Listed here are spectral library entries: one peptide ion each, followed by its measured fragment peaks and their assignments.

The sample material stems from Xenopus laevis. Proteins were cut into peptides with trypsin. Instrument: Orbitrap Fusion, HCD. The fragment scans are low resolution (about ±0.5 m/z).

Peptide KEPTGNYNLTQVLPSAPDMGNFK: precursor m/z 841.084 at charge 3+
129.11 56 y1-H2O+
130.06 22
136.12 19 imm. Y
147.12 26 y1+
159.00 13
175.17 15
204.16 15
213.19 21
244.08 22
248.15 15
249.20 14
258.11 15 b2+
314.19 14 b6++
335.15 15
342.23 15
357.13 13
370.94 12
399.26 15
400.23 12
405.57 11
437.00 13
454.99 13
477.88 15
485.88 11
532.36 17 y10++
542.34 12
550.33 21
588.92 14 y11++
595.36 15
596.24 19 y5+
601.26 21
606.30 17
646.34 20
647.29 16
673.55 18 b12++
682.39 15
724.07 15
728.31 25
770.76 14
774.51 14
783.76 16
791.30 14 y7-NH3+
808.31 37 y7+
809.37 32
816.74 16
821.23 19
936.64 20
966.56 33 y9+
967.44 19 y9+ isotope
985.53 17
989.46 16 a9+
991.63 19
1017.37 17 b9+
1018.19 19
1046.56 19
1063.38 91 y10+
1064.40 100
1065.51 20
1100.80 16
1106.58 14
1154.25 12
1176.54 19 y11+
1177.58 16 y11+ isotope
1178.70 14
1208.07 11
1216.03 13
1226.54 17
1228.22 13
1229.97 16
1246.62 15 b11+
1313.99 8
1338.60 9
1341.58 8
1345.69 11 b12+
1346.64 11 b12+ isotope
1364.35 13
1436.38 7
1453.05 14
1454.93 5
1458.87 6 b13+
1468.58 6
1496.71 6
1502.46 4
1513.94 3
1515.24 6
1518.67 3
1522.22 4
1534.91 5
1603.66 5
1610.41 2
1613.71 4
1615.76 2
1618.80 5
1674.75 3
1721.82 2
1785.88 2
1802.66 3
1806.78 3
1870.05 3
1892.55 2
Assignment confidence: secure, 99%

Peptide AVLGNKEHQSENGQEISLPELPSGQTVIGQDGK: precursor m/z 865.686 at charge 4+
129.11 10 y1-H2O+
143.18 8 a2+
171.05 16 b2+
183.15 10
186.14 10 y2-H2O+
199.10 20
201.14 7
204.13 14 y2+
224.18 8 y4++
227.10 60
228.03 12
242.14 7
301.15 7 y3-H2O+
319.10 13 y3+
325.14 21
340.12 36
341.14 10
370.13 26
424.25 8
429.19 7 y4-H2O+
453.19 14
471.31 7
489.93 8
498.27 9
504.21 42 y5+
505.20 26
584.69 11
585.42 12
593.67 56 y12++
594.41 56
602.08 21
608.33 15 b17+++
617.26 46 y6+
618.31 18 y6+ isotope
654.24 12 b12++
686.56 30
716.26 16 y7+
718.85 54
719.79 14
746.89 32 b14++
747.94 15
763.59 17 y15++
811.54 73 b15++
817.51 34 y8+
867.70 28 b16++
868.46 33
902.65 67 b17-H2O++
903.55 34
911.53 35 b17++
959.11 46 b18-H2O++
960.07 32
968.18 59 b18++
1029.72 28
1068.68 33
1077.84 49
1078.61 35
1081.21 56 b20++
1081.93 33
1128.77 17 b21-H2O++
1137.75 26 b21++
1169.55 17 y12-NH3+
1186.49 100 y12+
1187.52 68 y12+ isotope
1188.49 38
1203.27 4
1205.53 5
1206.42 6
1271.30 4
1281.49 4
1287.63 6
1300.62 5
1304.85 7
1307.57 6 b12+
1308.56 6 b12+ isotope
1322.66 4
1365.82 5 y26-H2O++
1415.55 4
1429.75 3
1451.61 5
1483.16 3
1489.44 3
1493.46 4
1504.66 1
1509.83 2
1525.77 8 y15+
1526.73 11
1527.83 8
1560.68 1
1605.66 1
1621.59 1
1622.70 3
1672.55 1
1681.78 1
1734.70 3 b16+
1737.01 1
1821.94 1 b17+
1920.06 2
1935.05 1 b18+
1935.91 2
1937.03 2
Assignment confidence: secure, 99%

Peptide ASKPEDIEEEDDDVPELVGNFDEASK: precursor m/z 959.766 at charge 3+
129.08 33 y1-H2O+
130.04 6
136.07 8
147.12 8 y1+
185.20 6
199.18 27
213.19 11
227.06 64
228.05 13
234.10 15 y2+
244.18 40
245.15 11
305.12 11 y3+
340.19 50
341.10 14
342.08 25
343.19 10
346.04 10
411.28 14
434.17 17 y4+
439.23 19
455.01 10
457.15 7
475.21 12
526.20 8
549.30 12 y5+
566.84 12
580.66 17
581.43 36
582.26 10
628.37 14 b6+
650.97 63
651.89 39
653.51 91 y12++
654.43 15
696.40 14 y6+
705.32 14
721.13 16
723.44 15
737.56 32 b13++
738.45 17
764.46 18
810.27 17 y7+
821.98 12
867.34 100 y8+
868.35 51 y8+ isotope
869.39 13
870.44 16 b8+
948.42 18 y9-H2O+
949.46 14
966.39 55 y9+
967.39 35 y9+ isotope
1000.41 11
1049.53 16
1050.51 13
1072.39 9
1079.50 33 y10+
1080.50 25 y10+ isotope
1160.54 18
1161.52 9
1162.48 10
1163.56 12
1187.32 12
1188.39 8
1208.52 18 y11+
1209.58 15 y11+ isotope
1234.57 11
1273.63 13
1274.64 10
1288.51 10 y12-NH3+
1305.59 83 y12+
1306.58 87
1307.58 27
1308.65 7
1320.64 8
1321.71 8
1414.64 5
1455.48 8
1456.57 5
1473.52 26 b13+
1474.54 23 b13+ isotope
1475.60 11
1544.81 5
1554.54 6 b14-H2O+
1555.66 9
1572.63 25 b14+
1573.59 27 b14+ isotope
1574.63 13
1611.65 1
1616.62 1
1642.66 1
1643.51 1
1666.79 2
1674.88 2
1716.76 2
1827.78 1
Assignment confidence: secure, 99%

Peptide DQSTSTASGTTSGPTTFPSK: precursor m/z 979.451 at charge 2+
129.21 42 y1-H2O+
130.08 21
133.01 14
147.11 28 y1+
171.07 20
175.16 31
216.20 23 a2+ or y2-H2O+
218.23 20
227.16 20 b2-NH3+
234.25 18 y2+
244.13 40 b2+
272.17 26
300.16 20
331.11 100 b3+ or y3+
359.24 28
381.40 24
385.22 31
396.95 25
412.88 25
456.20 23
462.11 28
466.21 23
478.31 21 y4+
489.19 31
525.33 19
534.05 16
543.41 22
559.16 16
585.32 18
590.32 18
604.41 22
637.14 21
638.41 60
641.64 29
654.63 20
673.78 35
702.54 30
703.64 22
725.11 34
727.65 22
754.22 26
777.18 32 y7+
809.54 33
834.35 46 y8+
846.36 29
851.50 31
881.97 31
887.04 31
915.57 65
947.68 70
971.12 44
1013.47 11
1022.41 36 y10+
1031.36 27
1036.06 10
1062.45 14
1068.63 13
1126.78 16
1128.57 16
1130.99 24
1180.59 37 y12+
1181.70 33 y12+ isotope
1193.11 16
1234.66 20
1236.18 16
1267.70 39 y13+
1268.56 28 y13+ isotope
1283.59 22
1287.56 32
1302.65 12
1304.84 10
1318.97 15
1331.67 11
1338.60 64 y14+
1339.56 12 y14+ isotope
1402.49 8
1410.44 11
1421.53 9
1429.75 11
1439.77 13 y15+
1440.48 11
1527.68 8
1530.80 6
1553.58 9
1568.63 7
1570.56 6
1584.78 8
1609.54 10
1627.64 12 b17+ or y17+
1641.67 6
1678.67 6
1680.84 11
1684.79 6
1714.75 4 y18+
1716.73 4
1786.69 6
1833.06 3
Assignment confidence: secure, 99%